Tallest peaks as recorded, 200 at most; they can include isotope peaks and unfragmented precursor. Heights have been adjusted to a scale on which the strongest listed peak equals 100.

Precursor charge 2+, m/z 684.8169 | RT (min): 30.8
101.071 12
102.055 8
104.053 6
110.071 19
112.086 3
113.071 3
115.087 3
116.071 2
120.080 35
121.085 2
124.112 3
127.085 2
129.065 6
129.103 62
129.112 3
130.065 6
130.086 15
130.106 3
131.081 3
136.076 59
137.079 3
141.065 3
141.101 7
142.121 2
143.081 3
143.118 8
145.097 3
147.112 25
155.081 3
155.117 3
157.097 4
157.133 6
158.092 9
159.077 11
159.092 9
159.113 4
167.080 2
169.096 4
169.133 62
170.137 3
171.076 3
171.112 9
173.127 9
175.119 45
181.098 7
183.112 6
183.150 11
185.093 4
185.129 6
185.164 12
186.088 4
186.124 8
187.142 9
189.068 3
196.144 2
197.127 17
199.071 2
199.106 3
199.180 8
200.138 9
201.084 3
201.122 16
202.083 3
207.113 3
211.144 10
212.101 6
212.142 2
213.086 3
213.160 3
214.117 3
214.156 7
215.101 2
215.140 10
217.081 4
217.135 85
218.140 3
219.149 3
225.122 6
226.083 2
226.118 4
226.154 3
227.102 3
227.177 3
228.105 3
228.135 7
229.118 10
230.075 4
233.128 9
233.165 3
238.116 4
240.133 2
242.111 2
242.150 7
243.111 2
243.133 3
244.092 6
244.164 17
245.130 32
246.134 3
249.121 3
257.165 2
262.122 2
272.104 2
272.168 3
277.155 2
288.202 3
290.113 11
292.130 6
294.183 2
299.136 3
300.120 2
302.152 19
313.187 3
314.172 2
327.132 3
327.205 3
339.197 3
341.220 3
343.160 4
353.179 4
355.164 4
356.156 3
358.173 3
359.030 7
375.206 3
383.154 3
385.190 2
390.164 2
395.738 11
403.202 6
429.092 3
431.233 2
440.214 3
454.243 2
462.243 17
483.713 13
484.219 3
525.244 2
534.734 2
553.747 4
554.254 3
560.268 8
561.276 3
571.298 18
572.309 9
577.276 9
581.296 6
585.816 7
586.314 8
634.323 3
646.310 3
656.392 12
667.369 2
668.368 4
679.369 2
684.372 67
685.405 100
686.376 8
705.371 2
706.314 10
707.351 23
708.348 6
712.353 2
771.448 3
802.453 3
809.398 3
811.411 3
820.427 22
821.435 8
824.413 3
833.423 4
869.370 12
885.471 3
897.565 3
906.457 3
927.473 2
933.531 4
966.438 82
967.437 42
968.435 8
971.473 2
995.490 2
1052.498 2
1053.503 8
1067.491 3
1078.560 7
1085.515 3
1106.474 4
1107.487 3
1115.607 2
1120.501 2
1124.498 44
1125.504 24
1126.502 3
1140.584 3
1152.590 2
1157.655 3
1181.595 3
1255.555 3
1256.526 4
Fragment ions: 175.12 -> y1 +R, 462.24 -> y3 +TW, 577.28 -> y4 +D, 706.31 -> y5 +E, 869.37 -> y6 +Y, 966.44 -> y7 +P, 483.71 -> y7 2+, 1067.49 -> y8 +T, 1124.50 -> y9 +G, 1255.56 -> y10 +M, 245.13 -> b2 +IM, 302.15 -> b3 +G, 403.20 -> b4 +T, 158.09 -> y1-NH3, 525.24 -> y8-H2O 2+, 1106.47 -> y9-H2O, 553.75 -> y9-H2O 2+, 385.19 -> b4-H2O, 217.14 -> a2, 375.21 -> a4, 390.16 -> internal PYE, 102.06 -> immonium E, 104.05 -> immonium M, 112.09 -> immonium R-NH3, 129.11 -> immonium R, 136.08 -> immonium Y, 159.09 -> immonium W, 137.08 -> immonium Y 13C, 218.14 -> a2 13C, 246.13 -> b2 13C, 484.22 -> y7 2+ 13C, 967.44 -> y7 13C, 968.44 -> y7 13C2, 1107.49 -> y9-H2O 13C, 1125.50 -> y9 13C, 1126.50 -> y9 13C2
Possible peptides:
  IMGTPYEDTWR	almost certain
Chemical formula: C61H89N15O19S; Theoretical neutral mass: 1367.6180 Da; Intensity explained: 34%; Bonds covered: 9 of 10; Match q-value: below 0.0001

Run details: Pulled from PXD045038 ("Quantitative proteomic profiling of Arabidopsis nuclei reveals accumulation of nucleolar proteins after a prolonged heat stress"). The sample analysed here came from Arabidopsis thaliana. Percoll-gradient nuclei isolation from seedlings; nuclear proteins stacked in SDS-PAGE gel, in-gel trypsin digestion; nanoAcquity nanoLC coupled to Q Exactive Plus, data-dependent acquisition, label-free XIC quantification (Proline). Experimental condition: strain: Col-0; material: seedling nuclei; time: 15-day-old seedlings; medium: MS medium with 1% sucrose; extract: nuclear protein extract. Cleaved with trypsin. Data acquired on Q Exactive Plus.